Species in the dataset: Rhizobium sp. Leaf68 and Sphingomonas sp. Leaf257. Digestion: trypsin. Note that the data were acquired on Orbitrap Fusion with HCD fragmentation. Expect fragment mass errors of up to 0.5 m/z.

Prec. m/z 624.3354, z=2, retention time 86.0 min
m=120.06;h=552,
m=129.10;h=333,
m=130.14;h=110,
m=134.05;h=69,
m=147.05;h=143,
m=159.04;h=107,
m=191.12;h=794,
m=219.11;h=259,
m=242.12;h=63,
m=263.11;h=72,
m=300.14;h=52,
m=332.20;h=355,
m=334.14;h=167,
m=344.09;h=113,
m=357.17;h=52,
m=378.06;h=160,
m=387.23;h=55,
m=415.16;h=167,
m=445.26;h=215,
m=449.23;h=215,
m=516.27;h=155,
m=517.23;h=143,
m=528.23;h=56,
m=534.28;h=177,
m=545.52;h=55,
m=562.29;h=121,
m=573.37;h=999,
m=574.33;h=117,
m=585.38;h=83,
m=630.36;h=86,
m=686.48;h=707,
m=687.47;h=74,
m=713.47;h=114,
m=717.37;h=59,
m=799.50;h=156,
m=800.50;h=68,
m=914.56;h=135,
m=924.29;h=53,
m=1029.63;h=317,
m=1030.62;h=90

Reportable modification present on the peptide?
Modifications to report: none.

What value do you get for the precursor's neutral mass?
The calculation (m/z − 1.00728) × 2 returns 1246.656 Da.

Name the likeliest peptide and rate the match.
AFDDLLGAIGQK
Match confidence: secure

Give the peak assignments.
120.06: F immonium, 129.10: y1-H2O, 147.05: y1, 191.12: a2, 219.11: b2, 332.20: y3, 334.14: b3, 445.26: y4, 449.23: b4, 516.27: y5, 534.28: a5, 562.29: b5, 573.37: y6, 574.33: y6 13C, 686.48: y7, 687.47: y7 13C, 799.50: y8, 800.50: y8 13C, 914.56: y9, 1029.63: y10, 1030.62: y10 13C

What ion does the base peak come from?
The ion observed at m/z 573.37 is y6. It represents the last 6 residues (GAIGQK), charge 1+.